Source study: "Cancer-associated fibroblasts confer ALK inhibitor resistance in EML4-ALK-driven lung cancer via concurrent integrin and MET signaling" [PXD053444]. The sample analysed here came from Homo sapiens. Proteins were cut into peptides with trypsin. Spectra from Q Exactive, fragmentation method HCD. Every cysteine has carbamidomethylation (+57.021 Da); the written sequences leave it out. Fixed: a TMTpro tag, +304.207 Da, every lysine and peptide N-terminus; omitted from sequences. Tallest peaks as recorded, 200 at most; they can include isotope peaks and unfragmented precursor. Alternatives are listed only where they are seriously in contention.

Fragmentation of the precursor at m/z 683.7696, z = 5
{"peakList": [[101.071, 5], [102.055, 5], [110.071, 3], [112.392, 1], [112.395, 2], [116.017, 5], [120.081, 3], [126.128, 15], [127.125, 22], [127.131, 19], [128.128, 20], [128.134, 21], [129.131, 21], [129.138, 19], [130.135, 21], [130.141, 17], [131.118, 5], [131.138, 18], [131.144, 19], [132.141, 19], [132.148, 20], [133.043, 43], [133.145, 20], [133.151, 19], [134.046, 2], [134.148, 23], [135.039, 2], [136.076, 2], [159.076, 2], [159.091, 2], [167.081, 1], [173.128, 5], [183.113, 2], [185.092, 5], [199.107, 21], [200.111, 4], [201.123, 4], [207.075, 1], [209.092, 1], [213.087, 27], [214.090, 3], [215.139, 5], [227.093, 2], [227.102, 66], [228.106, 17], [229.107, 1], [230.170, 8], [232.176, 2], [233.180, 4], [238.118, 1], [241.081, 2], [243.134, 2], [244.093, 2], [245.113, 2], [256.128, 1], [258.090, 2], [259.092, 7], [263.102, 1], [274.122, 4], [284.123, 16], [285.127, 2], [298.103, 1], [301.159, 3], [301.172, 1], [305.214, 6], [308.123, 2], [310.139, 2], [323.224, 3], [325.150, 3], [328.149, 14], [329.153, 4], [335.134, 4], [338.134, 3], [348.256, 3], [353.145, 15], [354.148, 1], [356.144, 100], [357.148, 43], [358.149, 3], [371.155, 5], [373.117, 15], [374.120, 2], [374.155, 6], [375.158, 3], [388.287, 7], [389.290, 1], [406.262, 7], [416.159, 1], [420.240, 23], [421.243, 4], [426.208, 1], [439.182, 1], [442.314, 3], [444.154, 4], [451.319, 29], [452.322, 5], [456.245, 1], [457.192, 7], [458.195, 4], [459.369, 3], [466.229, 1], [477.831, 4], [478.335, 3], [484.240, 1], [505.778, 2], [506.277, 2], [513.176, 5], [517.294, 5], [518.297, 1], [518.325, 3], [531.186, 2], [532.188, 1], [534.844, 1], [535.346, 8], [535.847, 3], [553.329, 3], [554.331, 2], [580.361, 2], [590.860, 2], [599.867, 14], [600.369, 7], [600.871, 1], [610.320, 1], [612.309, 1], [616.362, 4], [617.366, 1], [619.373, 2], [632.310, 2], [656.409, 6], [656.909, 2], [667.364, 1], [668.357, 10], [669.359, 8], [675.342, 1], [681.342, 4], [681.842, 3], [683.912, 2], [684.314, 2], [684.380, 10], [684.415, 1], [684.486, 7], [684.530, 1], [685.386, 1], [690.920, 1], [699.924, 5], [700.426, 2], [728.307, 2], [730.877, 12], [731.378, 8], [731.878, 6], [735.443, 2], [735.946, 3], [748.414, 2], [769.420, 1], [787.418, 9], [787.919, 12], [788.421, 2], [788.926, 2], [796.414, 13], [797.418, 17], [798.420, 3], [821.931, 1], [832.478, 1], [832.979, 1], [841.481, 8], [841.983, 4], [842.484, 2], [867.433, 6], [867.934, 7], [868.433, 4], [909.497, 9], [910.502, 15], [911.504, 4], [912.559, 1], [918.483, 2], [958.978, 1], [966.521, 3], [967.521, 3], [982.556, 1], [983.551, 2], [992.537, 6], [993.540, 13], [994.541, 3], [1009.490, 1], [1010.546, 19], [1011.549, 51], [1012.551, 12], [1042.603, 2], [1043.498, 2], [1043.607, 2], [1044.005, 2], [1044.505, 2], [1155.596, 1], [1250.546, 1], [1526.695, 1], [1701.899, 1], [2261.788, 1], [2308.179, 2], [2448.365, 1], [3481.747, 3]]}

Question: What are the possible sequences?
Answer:
- DPVQCSRDVVICPDASLEDAKK, 0.99

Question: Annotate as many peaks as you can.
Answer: 101.071: imm Q, 102.055: imm E, 126.128: reporter, 127.125: reporter, 127.131: reporter, 128.128: reporter, 128.134: reporter, 129.131: reporter, 129.138: reporter, 130.135: reporter, 130.141: reporter, 131.138: reporter, 131.144: reporter, 132.141: reporter, 132.148: reporter, 133.043: imm C(cam), 133.145: reporter, 133.151: reporter, 134.046: imm C(cam) isotope, 134.148: reporter, 305.214: intact tag, 420.240: b1, 421.243: b1 isotope, 442.314: y2^2, 451.319: y1, 452.322: y1 isotope, 477.831: y3^2, 478.335: y3^2 isotope, 517.294: b2, 518.297: b2 isotope, 535.346: y4^2, 535.847: y4^2 isotope, 590.860: y5-18^2, 599.867: y5^2, 600.369: y5^2 isotope, 600.871: y5^2 2nd isotope, 616.362: b3, 617.366: b3 isotope, 656.409: y6^2, 656.909: y6^2 isotope, 681.342: b9^2, 681.842: b9^2 isotope, 690.920: y7-18^2, 699.924: y7^2, 700.426: y7^2 isotope, 730.877: b10^2, 731.378: b10^2 isotope, 731.878: b10^2 2nd isotope, 735.443: y8^2, 735.946: y8^2 isotope, 787.418: b11^2, 787.919: b11^2 isotope, 788.421: b11^2 2nd isotope, 788.926: b11^2 3rd isotope, 832.478: y10-18^2, 832.979: y10-18^2 isotope, 841.481: y10^2, 841.983: y10^2 isotope, 842.484: y10^2 2nd isotope, 867.433: b12^2, 867.934: b12^2 isotope, 868.433: b12^2 2nd isotope, 1043.498: b16-18^2, 1044.005: b16-18^2 isotope, 1044.505: b16-18^2 2nd isotope

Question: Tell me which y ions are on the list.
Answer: y1, y2, y3, y4, y5, y6, y7, y8 and y10.